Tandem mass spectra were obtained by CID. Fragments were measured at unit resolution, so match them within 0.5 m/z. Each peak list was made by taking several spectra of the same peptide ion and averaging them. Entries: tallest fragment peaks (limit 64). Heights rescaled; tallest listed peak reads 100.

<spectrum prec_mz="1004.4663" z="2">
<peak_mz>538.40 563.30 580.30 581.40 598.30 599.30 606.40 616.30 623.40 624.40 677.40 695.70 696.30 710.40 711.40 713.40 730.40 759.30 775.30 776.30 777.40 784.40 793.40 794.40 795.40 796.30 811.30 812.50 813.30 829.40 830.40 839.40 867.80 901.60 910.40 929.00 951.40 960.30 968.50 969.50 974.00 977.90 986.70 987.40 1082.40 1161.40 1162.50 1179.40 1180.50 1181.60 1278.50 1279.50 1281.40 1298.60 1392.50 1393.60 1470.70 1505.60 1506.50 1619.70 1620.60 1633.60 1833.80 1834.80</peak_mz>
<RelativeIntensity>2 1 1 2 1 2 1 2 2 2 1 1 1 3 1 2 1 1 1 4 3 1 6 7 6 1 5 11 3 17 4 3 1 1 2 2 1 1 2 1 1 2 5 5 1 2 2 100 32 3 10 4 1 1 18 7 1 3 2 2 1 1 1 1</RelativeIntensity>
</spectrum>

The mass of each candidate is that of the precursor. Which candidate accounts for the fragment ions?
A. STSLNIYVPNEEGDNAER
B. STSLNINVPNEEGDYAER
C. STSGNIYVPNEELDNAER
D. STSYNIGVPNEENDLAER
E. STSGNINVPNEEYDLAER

Best fit: B
For the b and y ions, the match counts are 7 for A, 18 for B, 4 for C, 4 for D and 3 for E.

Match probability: 0.99
Ion assignments: y4 = 538.40 | y6 = 710.40 | y6 13C = 711.40 | b7-NH3 = 713.40 | b8-H2O = 811.30 | b8-NH3 = 812.50 | b8 = 829.40 | b8 13C = 830.40 | y7 = 839.40 | y8 = 968.50 | y8 13C = 969.50 | y10-H2O = 1161.40 | y10 = 1179.40 | y10 13C = 1180.50 | y11 = 1278.50 | y11 13C = 1279.50 | y12 = 1392.50 | y12 13C = 1393.60 | y13 = 1505.60 | y13 13C = 1506.50 | y14 = 1619.70 | y14 13C = 1620.60